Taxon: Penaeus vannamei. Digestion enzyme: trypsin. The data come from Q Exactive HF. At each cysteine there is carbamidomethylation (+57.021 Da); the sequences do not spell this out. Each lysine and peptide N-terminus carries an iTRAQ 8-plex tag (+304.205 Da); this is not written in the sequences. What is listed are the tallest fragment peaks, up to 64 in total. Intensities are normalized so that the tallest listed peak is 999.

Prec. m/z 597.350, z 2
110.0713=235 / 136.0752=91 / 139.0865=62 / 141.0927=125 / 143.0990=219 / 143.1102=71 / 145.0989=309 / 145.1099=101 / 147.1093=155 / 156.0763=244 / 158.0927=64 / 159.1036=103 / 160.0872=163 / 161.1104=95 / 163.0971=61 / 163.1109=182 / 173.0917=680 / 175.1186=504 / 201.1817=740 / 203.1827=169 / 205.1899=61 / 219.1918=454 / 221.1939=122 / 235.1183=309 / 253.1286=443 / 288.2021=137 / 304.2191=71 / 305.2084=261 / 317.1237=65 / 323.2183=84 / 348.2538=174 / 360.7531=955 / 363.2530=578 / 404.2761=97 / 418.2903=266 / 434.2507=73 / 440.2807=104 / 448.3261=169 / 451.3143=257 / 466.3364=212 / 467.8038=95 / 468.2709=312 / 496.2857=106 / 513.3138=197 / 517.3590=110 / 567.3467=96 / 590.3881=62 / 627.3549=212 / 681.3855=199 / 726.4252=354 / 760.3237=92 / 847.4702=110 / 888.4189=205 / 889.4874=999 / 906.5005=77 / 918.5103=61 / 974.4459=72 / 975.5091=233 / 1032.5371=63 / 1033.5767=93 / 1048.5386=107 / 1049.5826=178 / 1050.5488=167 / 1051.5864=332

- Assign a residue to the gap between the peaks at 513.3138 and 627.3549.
  The gap amounts to 114.0411; the matching residue is asparagine (N) at residue mass 114.0429.

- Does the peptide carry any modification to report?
  None to report.

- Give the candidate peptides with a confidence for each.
  - YVNPAGIR: near certain, 99%

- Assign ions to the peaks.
  immonium Y (136.0752); y1-NH3 (158.0927); y1 (175.1186); y2 (288.2021); a1 (440.2807); b1 (468.2709); y5-NH3 (496.2857); y5 (513.3138); b2 (567.3467); y6 (627.3549); b3 (681.3855); y7 (726.4252); b6 (906.5005)

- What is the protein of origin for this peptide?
  protein-glutamine gamma-glutamyltransferase (A8QL63), residues 377 to 384; the same sequence is also encoded elsewhere (other genes: 1).

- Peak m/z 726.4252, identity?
  m/z 726.4252 = y7; the last 7 residues (VNPAGIR), charge 1+.

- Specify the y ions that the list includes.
  y1, y2, y5, y6 and y7.